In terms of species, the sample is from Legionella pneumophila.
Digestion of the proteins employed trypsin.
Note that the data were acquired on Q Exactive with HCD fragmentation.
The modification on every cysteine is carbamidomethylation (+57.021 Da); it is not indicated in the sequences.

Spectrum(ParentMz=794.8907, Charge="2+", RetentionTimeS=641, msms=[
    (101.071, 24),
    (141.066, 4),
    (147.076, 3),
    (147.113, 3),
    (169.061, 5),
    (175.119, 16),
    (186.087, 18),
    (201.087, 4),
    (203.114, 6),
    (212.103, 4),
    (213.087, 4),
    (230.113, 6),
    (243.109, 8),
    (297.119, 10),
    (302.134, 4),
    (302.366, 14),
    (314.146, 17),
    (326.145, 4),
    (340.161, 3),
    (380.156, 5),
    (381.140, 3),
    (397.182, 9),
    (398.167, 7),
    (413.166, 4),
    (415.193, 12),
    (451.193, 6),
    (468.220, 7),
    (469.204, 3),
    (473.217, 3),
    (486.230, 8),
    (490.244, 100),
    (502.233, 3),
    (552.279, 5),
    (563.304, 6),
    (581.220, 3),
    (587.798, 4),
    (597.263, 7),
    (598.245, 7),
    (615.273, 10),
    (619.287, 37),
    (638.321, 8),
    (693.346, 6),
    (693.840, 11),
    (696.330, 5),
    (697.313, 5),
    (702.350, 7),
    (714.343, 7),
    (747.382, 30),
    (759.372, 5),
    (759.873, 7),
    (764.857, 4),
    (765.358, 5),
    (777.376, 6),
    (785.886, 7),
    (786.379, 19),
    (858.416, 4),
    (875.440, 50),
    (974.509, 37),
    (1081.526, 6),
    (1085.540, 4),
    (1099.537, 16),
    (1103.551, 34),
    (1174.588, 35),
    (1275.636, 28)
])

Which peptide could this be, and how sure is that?
ANQTAEVQKEPSMR, almost certain, 99%

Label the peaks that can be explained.
101.071 -> Q immonium; 169.061 -> b2-NH3; 175.119 -> y1; 186.087 -> b2; 201.087 -> int AE; 212.103 -> int QT-H2O; 230.113 -> int QT; 243.109 -> int NQ; 297.119 -> b3-NH3; 302.134 -> int TAE; 314.146 -> b3; 397.182 -> b4-H2O; 398.167 -> b4-NH3; 415.193 -> b4; 468.220 -> b5-H2O; 469.204 -> b5-NH3; 473.217 -> y4-NH3; 486.230 -> b5; 490.244 -> y4; 552.279 -> y9++; 587.798 -> y10++; 597.263 -> b6-H2O; 598.245 -> b6-NH3; 615.273 -> b6; 619.287 -> y5; 638.321 -> y11++; 693.346 -> y12-H2O++; 693.840 -> y12-NH3++; 696.330 -> b7-H2O; 697.313 -> b7-NH3; 702.350 -> y12++; 714.343 -> b7; 747.382 -> y6; 759.372 -> y13++; 759.873 -> y13++ 13C; 785.886 -> prec-H2O++; 786.379 -> prec-NH3++; 858.416 -> y7-NH3; 875.440 -> y7; 974.509 -> y8; 1081.526 -> b10-H2O; 1085.540 -> y9-H2O; 1099.537 -> b10; 1103.551 -> y9; 1174.588 -> y10; 1275.636 -> y11

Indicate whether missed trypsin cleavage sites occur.
1 found, after K9.

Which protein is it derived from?
Dihydrolipoyllysine-residue succinyltransferase component of 2-oxoglutarate dehydrogenase complex (sucB, Q5ZY40), residues 158 to 171.

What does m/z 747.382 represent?
For m/z 747.382, the assignment is y6: the last 6 residues (KEPSMR), charge 1+.